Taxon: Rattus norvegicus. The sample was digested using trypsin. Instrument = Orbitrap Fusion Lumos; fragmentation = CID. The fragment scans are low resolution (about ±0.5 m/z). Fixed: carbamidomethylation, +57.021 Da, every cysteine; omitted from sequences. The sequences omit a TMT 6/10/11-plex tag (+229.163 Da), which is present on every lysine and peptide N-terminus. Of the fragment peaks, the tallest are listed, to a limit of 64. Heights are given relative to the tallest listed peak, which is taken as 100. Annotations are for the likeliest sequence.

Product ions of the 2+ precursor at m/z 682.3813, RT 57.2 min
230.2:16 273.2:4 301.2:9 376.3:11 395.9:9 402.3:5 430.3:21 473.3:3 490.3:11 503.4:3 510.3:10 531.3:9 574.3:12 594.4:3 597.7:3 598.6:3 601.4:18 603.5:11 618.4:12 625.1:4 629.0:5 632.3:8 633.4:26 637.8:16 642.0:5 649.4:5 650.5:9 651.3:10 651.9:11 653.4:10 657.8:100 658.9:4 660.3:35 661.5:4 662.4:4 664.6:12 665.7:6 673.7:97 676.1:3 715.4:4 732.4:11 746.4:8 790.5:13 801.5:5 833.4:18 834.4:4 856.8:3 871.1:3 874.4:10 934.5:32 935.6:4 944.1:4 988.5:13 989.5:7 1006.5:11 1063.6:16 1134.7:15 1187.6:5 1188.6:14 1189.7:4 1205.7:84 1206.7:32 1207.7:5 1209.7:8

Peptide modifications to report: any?
Modifications to report: none.

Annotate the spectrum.
y1 +K 376.3; y2 +N 490.3; y3 +Q 618.4; y4 +N 732.4; y5 +T 833.4; y6 +T 934.5; y7 +E 1063.6; b1 +A 301.2; b2 +E 430.3; b3 +T 531.3; b4 +T 632.3; b5 +N 746.4; b6 +Q 874.4; b7 +N 988.5; y2-17 473.3; y3-17 601.4; y4-17 715.4; a1 273.2; a2 402.3; a3 503.4; p-18^2 673.7; y5 iso1 834.4; y6 iso1 935.6; b7 iso1 989.5

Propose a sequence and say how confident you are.
- AETTNQNK [0.99]

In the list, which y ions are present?
y1, y2, y3, y4, y5, y6 and y7.